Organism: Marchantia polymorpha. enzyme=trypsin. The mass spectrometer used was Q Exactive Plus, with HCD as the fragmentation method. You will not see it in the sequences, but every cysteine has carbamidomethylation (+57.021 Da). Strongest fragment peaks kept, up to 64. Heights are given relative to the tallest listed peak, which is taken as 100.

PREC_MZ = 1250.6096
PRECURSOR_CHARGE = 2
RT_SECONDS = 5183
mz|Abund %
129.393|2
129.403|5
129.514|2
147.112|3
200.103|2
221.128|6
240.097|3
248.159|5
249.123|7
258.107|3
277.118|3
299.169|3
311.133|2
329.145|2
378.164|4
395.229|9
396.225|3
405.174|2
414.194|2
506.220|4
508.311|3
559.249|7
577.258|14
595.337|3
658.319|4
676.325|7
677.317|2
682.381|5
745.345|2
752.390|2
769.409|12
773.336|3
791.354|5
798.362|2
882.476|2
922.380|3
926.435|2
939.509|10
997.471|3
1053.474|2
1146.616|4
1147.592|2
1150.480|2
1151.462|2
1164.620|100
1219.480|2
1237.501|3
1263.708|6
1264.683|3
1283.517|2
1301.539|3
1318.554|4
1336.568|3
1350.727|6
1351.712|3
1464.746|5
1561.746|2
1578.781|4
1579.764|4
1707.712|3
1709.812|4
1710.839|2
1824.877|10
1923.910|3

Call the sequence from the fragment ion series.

A precursor at m/z 1250.6096 with charge 2+ means a neutral mass of 2499.205 Da.

y ladder (C-terminus first), start = water + proton (19.018):
y1 147.112: +128.094 = K
y2 248.159: +101.047 = T
y3 395.229: +147.070 = F
y4 508.311: +113.082 = L/I
y5 595.337: +87.026 = S
y6 682.381: +87.044 = S
y7 769.409: +87.028 = S
y8 882.476: +113.067 = L/I
y9 939.509: +57.033 = G
y11 1164.620: +225.111 = maybe P + Q; order not shown
y12 1263.708: +99.088 = V
y13 1350.727: +87.019 = S
y? 1824.877: +474.150 = a gap of unknown composition
Mass difference, last y ion to MH+: 675.33 = a gap of unknown composition

From a start of one proton (1.007), the b ions read from the N-terminal end:
b2 249.123: +248.116 = maybe F + T; order not shown
b3 378.164: +129.041 = E
b4 506.220: +128.056 = Q
b5 577.258: +71.038 = A
b6 676.325: +99.067 = V
b7 791.354: +115.029 = D
b8 922.380: +131.026 = M
b10 1150.480: +228.100 = maybe D + L/I, or E + V, or M + P, or N + N; order not shown
b11 1237.501: +87.021 = S
b12 1336.568: +99.067 = V

From these steps alone: [gap 248.116]EQAVDM[gap 228.100]SV[gap 225.111]GLSSSLFTK. Leu and Ile weigh the same, so both are written L.

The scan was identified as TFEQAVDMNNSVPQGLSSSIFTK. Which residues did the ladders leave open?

- TF: calculated 248.116, observed 248.116
- NN: calculated 228.086, observed 228.100
- PQ: calculated 225.111, observed 225.111
The peptide's calculated mass is 2499.195 Da.

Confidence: 0.99
Fragment ions:
147.112 y1
248.159 y2
395.229 y3
508.311 y4
595.337 y5
682.381 y6
769.409 y7
882.476 y8
939.509 y9
1164.620 y11
1263.708 y12
1350.727 y13
1464.746 y14
1578.781 y15
1709.812 y16
1824.877 y17
1923.910 y18
249.123 b2
378.164 b3
506.220 b4
577.258 b5
676.325 b6
791.354 b7
922.380 b8
1150.480 b10
1237.501 b11
1336.568 b12
752.390 y7-NH3
1146.616 y11-H2O
1147.592 y11-NH3
1561.746 y15-NH3
559.249 b5-H2O
658.319 b6-H2O
773.336 b7-H2O
1219.480 b11-H2O
1318.554 b12-H2O
221.128 a2
200.103 int(QA)
240.097 int(EQ-H2O)
258.107 int(EQ)
277.118 int(FE)
299.169 int(QAV)
311.133 int(EQA-H2O)
329.145 int(EQA)
396.225 int(PQGL)
405.174 int(FEQ)
414.194 int(QAVD)